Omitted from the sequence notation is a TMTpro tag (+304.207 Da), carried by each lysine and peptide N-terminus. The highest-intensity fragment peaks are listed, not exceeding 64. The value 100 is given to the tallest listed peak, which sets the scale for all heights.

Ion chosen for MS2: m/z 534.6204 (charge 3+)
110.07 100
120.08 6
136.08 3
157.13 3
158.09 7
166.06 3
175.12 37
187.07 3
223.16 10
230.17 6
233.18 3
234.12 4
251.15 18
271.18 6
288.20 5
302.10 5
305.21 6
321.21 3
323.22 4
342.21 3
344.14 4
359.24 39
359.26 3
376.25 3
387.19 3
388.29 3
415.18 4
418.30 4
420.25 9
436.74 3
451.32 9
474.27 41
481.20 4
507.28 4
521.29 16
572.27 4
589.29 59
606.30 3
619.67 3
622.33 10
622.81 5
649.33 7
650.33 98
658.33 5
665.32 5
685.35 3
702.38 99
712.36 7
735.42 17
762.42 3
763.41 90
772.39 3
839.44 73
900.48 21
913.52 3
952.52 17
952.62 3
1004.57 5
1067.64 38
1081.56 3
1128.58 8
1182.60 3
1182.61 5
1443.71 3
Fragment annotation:
mz,ion
110.07,Imm-H
158.09,y1-17
175.12,y1
187.07,int. DA
223.16,int. LH-28
251.15,int. LH
271.18,y2-17
288.20,y2
302.10,int. DDA
305.21,intact tag
342.21,y3-17
344.14,int. LDD
359.24,y3
415.18,int. LDDA
420.25,b1
474.27,y4
481.20,int. HLDD
507.28,b6^2
521.29,b2
572.27,y5-17
589.29,y5
622.33,a3
650.33,b3
685.35,y6-17
702.38,y6
735.42,a4
763.41,b4
839.44,y7
900.48,b5
952.52,y8
1081.56,y9
1128.58,b7
1182.61,y10
Top candidate: DTQ(+0.98)LHLDDALR [confident]
Modifications: deamidation on Q3; Molecular formula: C62[13C]7H113N17[15N]2O24; Error: +0.8 ppm; Share of listed intensity explained: 84%; Backbone bonds with an ion: 10 of 10; Measured neutral mass: 1600.839 Da

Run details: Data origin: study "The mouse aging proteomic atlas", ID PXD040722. The sample is from Mus musculus. Sample details: strain: C57BL/6J; genotype: wild type; mixed in run: ages 6, 15, 24 and 30 months. Digested with trypsin. Mass spectrometer: Orbitrap Fusion Lumos.